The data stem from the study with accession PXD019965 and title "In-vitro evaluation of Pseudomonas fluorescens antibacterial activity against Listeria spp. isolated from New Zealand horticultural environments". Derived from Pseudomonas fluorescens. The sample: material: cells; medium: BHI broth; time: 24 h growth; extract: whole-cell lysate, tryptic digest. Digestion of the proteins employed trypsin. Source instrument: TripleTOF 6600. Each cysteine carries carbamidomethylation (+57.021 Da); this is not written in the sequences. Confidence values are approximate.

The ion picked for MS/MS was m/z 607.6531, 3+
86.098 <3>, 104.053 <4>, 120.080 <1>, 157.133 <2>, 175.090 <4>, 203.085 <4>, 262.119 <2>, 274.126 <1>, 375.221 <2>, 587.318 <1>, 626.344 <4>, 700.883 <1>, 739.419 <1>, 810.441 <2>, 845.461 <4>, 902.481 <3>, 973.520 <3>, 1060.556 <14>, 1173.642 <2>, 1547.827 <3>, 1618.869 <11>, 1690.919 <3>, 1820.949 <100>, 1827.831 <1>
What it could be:
* MAAFNLLSAYINHSIR - 0.99
Elemental formula: C82H129N23O22S | Calculated monoisotopic mass: 1819.9403 Da | Precursor error: -1.6 ppm | Bonds covered: 10 of 15
Identified fragments: [(86.10, "Imm-L/I"), (104.05, "Imm-M"), (120.08, "Imm-F"), (175.09, "a2"), (203.09, "b2"), (274.13, "b3"), (587.32, "y10 2+"), (626.34, "y5"), (700.88, "y12 2+"), (739.42, "y6"), (845.46, "y15 2+"), (902.48, "y7"), (973.52, "y8"), (1060.56, "y9"), (1173.64, "y10"), (1547.83, "y13"), (1618.87, "y14"), (1820.95, "prec")]